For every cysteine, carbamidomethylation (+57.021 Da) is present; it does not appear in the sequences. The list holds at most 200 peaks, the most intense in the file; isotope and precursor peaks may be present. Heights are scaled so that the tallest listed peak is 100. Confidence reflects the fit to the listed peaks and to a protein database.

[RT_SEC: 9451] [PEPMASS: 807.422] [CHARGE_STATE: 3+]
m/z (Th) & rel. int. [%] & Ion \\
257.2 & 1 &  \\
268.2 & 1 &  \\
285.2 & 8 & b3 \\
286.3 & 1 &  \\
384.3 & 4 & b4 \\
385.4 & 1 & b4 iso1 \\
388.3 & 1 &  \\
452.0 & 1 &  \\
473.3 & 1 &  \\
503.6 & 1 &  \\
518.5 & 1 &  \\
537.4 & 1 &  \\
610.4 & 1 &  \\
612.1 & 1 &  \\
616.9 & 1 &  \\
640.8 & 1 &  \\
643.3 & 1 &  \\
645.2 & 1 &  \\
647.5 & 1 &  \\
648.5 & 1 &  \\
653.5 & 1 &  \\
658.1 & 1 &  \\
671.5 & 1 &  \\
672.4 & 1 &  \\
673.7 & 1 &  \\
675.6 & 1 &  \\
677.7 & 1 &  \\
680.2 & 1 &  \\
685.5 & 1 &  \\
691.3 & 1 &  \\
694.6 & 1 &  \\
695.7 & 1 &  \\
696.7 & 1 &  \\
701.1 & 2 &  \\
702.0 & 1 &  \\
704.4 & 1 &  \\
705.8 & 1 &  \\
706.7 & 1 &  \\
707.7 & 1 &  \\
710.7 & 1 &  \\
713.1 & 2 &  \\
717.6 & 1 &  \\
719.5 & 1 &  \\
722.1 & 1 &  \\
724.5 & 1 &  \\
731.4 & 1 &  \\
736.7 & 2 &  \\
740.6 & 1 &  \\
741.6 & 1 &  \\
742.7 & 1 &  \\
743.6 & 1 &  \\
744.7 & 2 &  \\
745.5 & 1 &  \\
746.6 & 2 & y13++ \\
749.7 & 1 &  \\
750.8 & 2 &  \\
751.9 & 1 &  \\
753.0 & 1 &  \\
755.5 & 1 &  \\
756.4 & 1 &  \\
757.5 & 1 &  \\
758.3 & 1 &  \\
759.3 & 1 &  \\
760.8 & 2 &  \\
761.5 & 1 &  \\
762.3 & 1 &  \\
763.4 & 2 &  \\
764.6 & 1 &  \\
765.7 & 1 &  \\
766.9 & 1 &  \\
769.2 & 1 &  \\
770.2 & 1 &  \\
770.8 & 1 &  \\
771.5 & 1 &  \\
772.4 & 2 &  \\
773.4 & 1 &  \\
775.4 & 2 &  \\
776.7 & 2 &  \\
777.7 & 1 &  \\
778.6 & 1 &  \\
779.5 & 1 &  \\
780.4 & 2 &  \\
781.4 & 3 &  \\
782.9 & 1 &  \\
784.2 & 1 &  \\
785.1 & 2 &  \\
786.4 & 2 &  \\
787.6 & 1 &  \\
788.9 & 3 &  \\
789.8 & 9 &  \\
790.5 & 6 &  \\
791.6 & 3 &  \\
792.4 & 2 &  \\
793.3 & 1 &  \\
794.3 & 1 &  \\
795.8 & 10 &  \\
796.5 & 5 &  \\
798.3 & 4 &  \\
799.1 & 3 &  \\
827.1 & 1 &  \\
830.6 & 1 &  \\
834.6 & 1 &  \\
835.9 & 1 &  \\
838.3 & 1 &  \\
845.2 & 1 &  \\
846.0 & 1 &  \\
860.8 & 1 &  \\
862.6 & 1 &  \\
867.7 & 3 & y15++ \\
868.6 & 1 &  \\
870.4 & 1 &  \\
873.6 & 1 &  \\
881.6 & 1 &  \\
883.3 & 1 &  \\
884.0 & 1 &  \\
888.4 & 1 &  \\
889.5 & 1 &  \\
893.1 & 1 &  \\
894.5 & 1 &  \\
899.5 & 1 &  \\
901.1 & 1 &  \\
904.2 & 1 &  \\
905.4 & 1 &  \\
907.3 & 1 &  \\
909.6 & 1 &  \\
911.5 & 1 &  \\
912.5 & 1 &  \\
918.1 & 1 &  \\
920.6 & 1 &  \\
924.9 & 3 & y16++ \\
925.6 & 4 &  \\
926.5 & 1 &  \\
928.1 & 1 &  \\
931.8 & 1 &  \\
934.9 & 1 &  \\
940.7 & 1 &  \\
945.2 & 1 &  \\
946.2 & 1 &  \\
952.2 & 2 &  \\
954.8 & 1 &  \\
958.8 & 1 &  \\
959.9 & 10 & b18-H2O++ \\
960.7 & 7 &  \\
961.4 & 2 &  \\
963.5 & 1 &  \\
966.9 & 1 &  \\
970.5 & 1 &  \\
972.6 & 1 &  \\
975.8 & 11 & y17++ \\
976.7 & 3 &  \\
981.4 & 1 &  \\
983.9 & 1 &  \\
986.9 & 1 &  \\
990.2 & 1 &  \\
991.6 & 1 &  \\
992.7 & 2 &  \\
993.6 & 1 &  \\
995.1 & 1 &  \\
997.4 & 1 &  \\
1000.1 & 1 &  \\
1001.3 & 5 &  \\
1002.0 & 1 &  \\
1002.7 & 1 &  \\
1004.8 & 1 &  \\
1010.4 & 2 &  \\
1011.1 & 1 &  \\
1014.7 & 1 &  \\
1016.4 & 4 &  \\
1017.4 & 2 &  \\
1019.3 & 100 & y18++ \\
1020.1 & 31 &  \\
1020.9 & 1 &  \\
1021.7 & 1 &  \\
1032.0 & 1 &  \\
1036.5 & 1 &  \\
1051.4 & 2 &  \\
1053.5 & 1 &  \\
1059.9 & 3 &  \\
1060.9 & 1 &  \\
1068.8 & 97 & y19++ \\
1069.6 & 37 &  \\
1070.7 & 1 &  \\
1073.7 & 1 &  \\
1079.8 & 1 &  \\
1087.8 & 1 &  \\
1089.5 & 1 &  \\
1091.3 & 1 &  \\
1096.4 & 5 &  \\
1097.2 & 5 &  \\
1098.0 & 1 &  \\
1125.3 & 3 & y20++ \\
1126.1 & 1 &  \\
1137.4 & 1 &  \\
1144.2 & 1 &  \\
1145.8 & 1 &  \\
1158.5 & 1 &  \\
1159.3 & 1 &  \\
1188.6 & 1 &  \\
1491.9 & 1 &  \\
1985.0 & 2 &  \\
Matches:
  NGLVSTDEITTTVESLIYHSIK (confidence 90%)
Intensity explained: 44%
Organism: Magallana gigas
Order not fixed by the main ion series: N1-G2, E8-I9, T10-K22

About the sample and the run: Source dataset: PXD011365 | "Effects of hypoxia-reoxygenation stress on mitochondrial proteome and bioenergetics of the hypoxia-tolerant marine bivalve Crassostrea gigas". Sample: Magallana gigas. Conditions of this sample: material: gill mitochondria; extract: phosphoprotein-enriched mitochondrial proteins. For digestion, trypsin was used. Dissociation method: CID. The fragment scans are low resolution (about ±0.5 m/z).